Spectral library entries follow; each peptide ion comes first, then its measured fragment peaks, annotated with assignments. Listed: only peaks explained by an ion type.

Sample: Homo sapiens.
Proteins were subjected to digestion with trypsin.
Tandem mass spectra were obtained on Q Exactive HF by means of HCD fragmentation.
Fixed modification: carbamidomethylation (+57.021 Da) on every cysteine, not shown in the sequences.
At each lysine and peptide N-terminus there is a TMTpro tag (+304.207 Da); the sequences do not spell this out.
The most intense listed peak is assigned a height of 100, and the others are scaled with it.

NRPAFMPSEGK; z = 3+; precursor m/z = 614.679
104.053 21 imm(M),
120.081 50 imm(F),
279.179 17 b2-H2O++,
305.215 43 cleaved tag,
316.165 17 internal PAF,
328.196 22 b3-NH3++,
411.238 24 y5++,
419.259 16 b1,
445.763 21 b5++,
451.321 51 y1,
508.342 100 y2,
511.284 23 b6++,
558.332 39 b2-NH3,
575.358 22 b2,
637.384 31 y3,
667.847 19 b9++,
724.417 45 y4,
726.423 55 b4-NH3,
821.471 94 y5,
862.524 24 a5,
873.492 48 b5-NH3,
890.519 25 b5,
993.564 70 a6,
1004.533 22 b6-NH3,
1021.558 39 b6,
1306.693 27 a9,
1334.690 27 b9
ID confidence: 99%

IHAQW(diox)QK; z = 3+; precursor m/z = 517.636
101.072 15 imm(Q),
110.072 80 imm(H),
200.103 10 internal AQ,
209.104 12 internal HA,
278.183 53 b2++,
305.215 25 cleaved tag,
313.701 15 b3++,
337.162 4 internal HAQ,
347.135 4 internal QW(diox),
377.731 11 b4++,
390.304 26 a1,
418.172 3 internal AQW(diox),
418.299 100 b1,
451.321 53 y1,
486.765 5 b5++,
527.365 12 a2,
550.797 2 b6++,
555.359 41 b2,
561.367 3 y2-H2O,
562.353 19 y2-NH3,
567.306 5 y6++,
579.379 18 y2,
598.402 5 a3,
626.396 21 b3,
754.453 6 b4,
780.423 9 y3-NH3,
797.449 18 y3,
908.481 7 y4-NH3,
925.507 6 y4,
972.520 2 b5,
996.542 6 y5
ID confidence: 90%